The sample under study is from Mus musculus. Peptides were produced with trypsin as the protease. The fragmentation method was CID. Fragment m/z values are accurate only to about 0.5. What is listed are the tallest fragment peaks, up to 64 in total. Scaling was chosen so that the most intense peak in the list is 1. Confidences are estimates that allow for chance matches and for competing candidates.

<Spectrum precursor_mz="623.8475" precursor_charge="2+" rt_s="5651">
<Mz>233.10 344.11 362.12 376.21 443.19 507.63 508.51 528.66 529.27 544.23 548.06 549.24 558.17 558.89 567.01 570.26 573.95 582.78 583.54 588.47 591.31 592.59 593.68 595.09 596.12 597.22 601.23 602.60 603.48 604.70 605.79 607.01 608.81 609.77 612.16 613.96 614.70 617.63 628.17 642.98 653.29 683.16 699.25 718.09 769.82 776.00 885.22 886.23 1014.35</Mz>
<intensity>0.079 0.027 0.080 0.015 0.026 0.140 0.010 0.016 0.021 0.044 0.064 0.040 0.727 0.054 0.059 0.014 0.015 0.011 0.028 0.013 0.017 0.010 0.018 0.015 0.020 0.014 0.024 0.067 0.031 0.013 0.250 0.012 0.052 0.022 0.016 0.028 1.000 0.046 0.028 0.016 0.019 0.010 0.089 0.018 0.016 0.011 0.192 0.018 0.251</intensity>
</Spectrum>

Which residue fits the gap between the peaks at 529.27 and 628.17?
Subtraction gives 98.90, which matches the residue mass of valine (V) (99.07).

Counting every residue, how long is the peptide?
9 residues.

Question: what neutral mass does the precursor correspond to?
Neutral mass = 2 × (m/z − 1.00728) = 1245.680 Da.

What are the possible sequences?
[TMT6plex]-AVEVAWETL [99%]

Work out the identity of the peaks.
233.10 [y2+], 344.11 [y3-H2O+], 362.12 [y3+], 529.27 [b3+], 548.06 [y4+], 601.23 [y5-H2O+], 614.70 [p-H2O++], 628.17 [b4+], 699.25 [b5+], 885.22 [b6+], 886.23 [b6+ iso1], 1014.35 [b7+]